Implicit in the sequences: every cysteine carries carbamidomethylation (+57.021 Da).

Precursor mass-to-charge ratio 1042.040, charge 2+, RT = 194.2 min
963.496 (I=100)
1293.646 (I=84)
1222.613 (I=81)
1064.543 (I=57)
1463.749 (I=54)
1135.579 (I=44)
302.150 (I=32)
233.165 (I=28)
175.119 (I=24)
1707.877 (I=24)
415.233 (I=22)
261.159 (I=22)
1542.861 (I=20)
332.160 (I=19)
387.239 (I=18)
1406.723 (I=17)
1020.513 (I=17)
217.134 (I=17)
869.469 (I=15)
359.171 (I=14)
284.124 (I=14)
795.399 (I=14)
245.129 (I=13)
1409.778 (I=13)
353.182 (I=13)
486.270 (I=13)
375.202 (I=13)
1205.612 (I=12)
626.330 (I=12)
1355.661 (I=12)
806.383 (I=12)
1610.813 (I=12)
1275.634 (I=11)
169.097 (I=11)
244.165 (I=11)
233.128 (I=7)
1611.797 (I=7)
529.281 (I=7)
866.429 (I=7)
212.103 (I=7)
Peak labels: y1 at 175.119, y7 at 795.399, y8 at 866.429, y9 at 963.496, y10 at 1064.543, y11 at 1135.579, y12 at 1222.613, y13 at 1293.646, y14 at 1406.723, y15 at 1463.749, y16 at 1610.813, y17 at 1707.877, b2 at 261.159, b3 at 375.202, y13-H2O at 1275.634, a2 at 233.165, internal-PA at 169.097, internal-NP at 212.103, internal-PF-CO at 217.134, internal-PF at 245.129, internal-PFG at 302.150, internal-NPF at 359.171, internal-PFGL at 415.233, internal-PFGLA at 486.270
Leading candidate: FINPFGLASATPATSTSMIR picked at isotope +1 (prob. 90%)
Modified residues: none
Chemical formula: C93H148N24O28S
Monoisotopic mass: 2081.0616 Da
Source protein: Dihydropyrimidine dehydrogenase [NADP(+)] (DPYD, Q12882)
Species: Homo sapiens
Precursor neutral mass: 2082.065 Da (M+1 peak)

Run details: The sample was taken from Homo sapiens. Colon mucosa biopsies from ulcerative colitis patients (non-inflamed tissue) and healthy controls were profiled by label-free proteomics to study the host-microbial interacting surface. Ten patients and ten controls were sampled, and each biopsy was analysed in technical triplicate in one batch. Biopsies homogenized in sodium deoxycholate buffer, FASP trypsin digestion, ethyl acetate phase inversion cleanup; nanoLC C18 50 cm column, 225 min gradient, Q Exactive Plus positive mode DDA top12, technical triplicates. The sample: material: colon mucosa biopsy (sigmoid); clinical group: ulcerative colitis (non-inflamed tissue); method: nanoLC C18, Q Exactive Plus, positive DDA, label-free. Proteins were proteolysed with trypsin. Fragment ions were generated by HCD.